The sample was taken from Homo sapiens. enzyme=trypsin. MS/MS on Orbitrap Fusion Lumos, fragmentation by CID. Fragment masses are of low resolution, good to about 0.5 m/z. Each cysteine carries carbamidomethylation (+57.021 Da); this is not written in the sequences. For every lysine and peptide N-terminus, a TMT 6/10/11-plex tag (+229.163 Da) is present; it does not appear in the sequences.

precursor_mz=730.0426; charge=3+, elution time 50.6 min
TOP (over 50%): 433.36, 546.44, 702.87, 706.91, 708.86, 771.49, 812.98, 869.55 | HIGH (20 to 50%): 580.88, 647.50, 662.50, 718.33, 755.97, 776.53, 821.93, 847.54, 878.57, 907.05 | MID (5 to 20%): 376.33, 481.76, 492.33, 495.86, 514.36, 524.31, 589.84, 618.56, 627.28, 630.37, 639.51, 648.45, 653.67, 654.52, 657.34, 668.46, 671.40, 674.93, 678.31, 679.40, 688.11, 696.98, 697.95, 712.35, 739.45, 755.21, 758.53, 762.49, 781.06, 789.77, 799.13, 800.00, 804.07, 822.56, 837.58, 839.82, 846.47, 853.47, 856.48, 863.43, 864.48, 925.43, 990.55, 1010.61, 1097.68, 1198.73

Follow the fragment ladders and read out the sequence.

Precursor (3+) at m/z 730.0426: neutral mass 2187.106 Da.

y series, read from the C-terminus, beginning at water plus a proton (19.018):
y1 376.33: +357.31 = K(+229.16)
y2 433.36: +57.03 = G
y3 546.44: +113.08 = L/I
y4 647.50: +101.06 = T
y5 776.53: +129.03 = E
y6 847.54: +71.01 = A
y7 1010.61: +163.07 = Y
y8 1097.68: +87.07 = S
y9 1198.73: +101.05 = T
MH+ exceeds the last y ion by 989.38, corresponding to a stretch that the mass alone does not identify

b series, N-terminal residue first, counted from a proton (1.007):
b? 853.47: +852.46 = a stretch that the mass alone does not identify
b? 990.55: +137.08 = H

The steps fix <gap 852.46>HTSYAETLGK, where a mass stands for residues that they leave open. Each L may be isoleucine.

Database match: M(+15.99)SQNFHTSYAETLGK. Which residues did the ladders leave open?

852.46 = (+229.16)-M(+15.99)SQNF (calculated 852.400)
Peptide mass: 2187.104 Da (calculated).

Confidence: confident, 99%
What each peak is:
y1 376.33
y2 433.36
y3 546.44
y4 647.50
y5 776.53
y6 847.54
y7 1010.61
y8 1097.68
y9 1198.73
y10++ 668.46
y12++ 799.13
b5 853.47
b6 990.55
b6++ 495.86
b8++ 589.84
b9++ 671.40
b10++ 706.91
b11++ 771.49
b12++ 821.93
b13++ 878.57
y4-NH3 630.37
y5-H2O 758.53
b8-H2O++ 580.88
b9-H2O++ 662.50
b11-H2O++ 762.49
b12-H2O++ 812.98
b13-H2O++ 869.55
y4 isotope 648.45